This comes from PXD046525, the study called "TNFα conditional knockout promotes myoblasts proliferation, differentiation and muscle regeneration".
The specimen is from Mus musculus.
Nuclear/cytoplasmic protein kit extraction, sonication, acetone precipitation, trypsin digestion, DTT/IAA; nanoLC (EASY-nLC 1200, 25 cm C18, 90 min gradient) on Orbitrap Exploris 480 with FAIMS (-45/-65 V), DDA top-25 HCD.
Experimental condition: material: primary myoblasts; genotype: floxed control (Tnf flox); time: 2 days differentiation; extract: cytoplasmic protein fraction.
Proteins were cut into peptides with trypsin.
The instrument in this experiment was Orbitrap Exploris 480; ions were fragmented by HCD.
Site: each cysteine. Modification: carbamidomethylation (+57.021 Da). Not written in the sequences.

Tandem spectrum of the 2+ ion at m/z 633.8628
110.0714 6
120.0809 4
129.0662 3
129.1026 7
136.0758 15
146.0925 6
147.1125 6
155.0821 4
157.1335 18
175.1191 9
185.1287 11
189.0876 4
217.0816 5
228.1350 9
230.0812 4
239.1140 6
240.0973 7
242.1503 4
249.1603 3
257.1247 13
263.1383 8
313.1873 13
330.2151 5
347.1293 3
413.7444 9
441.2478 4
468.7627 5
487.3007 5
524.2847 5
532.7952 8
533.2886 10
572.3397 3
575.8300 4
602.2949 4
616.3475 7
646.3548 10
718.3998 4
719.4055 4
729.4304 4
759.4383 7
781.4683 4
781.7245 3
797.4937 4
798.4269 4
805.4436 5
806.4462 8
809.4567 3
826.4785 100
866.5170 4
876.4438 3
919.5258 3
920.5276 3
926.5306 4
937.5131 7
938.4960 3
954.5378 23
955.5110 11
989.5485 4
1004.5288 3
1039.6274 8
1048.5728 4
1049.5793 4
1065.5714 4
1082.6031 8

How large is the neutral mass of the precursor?
1265.711 Da [(m/z − 1.00728) × 2].

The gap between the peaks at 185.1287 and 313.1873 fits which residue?
Measured gap 128.0586 versus residue mass 128.0586: a match to glutamine (Q).

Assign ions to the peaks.
175.1191 is y1; 487.3007 is y4; 616.3475 is y5; 729.4304 is y6; 826.4785 is y7; 413.7444 is y7 2+; 954.5378 is y8; 1082.6031 is y9; 185.1287 is b2; 313.1873 is b3; 441.2478 is b4; 809.4567 is y7-NH3; 937.5131 is y8-NH3; 468.7627 is y8-H2O 2+; 1065.5714 is y9-NH3; 532.7952 is y9-H2O 2+; 533.2886 is y9-NH3 2+; 1004.5288 is b9-NH3; 157.1335 is a2; 242.1503 is int. LQ; 257.1247 is int. QQ

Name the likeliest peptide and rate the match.
ALQQPLEQLAR (very high, 99%)